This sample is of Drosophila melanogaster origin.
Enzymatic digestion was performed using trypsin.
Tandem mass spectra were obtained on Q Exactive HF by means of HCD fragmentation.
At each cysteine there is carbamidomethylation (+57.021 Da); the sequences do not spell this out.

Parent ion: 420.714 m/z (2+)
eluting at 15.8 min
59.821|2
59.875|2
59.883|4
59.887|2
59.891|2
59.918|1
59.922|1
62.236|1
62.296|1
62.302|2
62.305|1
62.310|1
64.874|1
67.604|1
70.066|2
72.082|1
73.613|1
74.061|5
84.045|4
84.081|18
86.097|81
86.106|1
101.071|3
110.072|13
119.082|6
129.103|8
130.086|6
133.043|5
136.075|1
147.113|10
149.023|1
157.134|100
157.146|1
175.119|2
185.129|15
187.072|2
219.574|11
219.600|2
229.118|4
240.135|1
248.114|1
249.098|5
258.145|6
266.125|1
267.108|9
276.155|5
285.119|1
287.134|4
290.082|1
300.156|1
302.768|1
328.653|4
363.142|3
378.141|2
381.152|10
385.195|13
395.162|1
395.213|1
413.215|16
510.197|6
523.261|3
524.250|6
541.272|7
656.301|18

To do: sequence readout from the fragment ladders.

Given a precursor m/z of 420.714 and a charge of 2+, the neutral mass equals 839.413 Da.

Beginning at water plus a proton (19.018), read the y ions from the C-terminus:
y1 147.113: +128.095 = K
y2 276.155: +129.042 = E
y3 413.215: +137.060 = H
y4 541.272: +128.057 = Q
y5 656.301: +115.029 = D
Subtracting the last y ion from MH+: 184.12 = possibly A + L/I (order not shown)

b series, read from the N-terminus, starting from a proton (1.007):
b2 185.129: +184.122 = possibly A + L/I (order not shown)
b3 300.156: +115.027 = D

The steps fix <184.122>DQHEK, where a mass stands for residues that they leave open.

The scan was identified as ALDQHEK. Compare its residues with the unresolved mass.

Gap 184.122 -> AL (184.121)
Calculated mass 839.414 Da; observed 839.413 Da.

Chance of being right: 90%
Competing matches: AIDQHEK - 10%
Marked peaks (top candidate): 147.113 y(1); 276.155 y(2); 413.215 y(3); 541.272 y(4); 656.301 y(5); 328.653 y(5)^2+; 385.195 y(6)^2+; 185.129 b(2); 300.156 b(3); 129.103 y(1)-H2O; 130.086 y(1)-NH3; 258.145 y(2)-H2O; 523.261 y(4)-H2O; 524.250 y(4)-NH3; 157.134 a(2); 229.118 internal LD; 249.098 internal HE-H2O; 266.125 internal QH; 267.108 internal HE; 381.152 internal DQH; 510.197 internal DQHE; 84.045 imm(E-H2O); 84.081 imm(K-NH3); 86.097 imm(L/I); 101.071 imm(Q); 110.072 imm(H)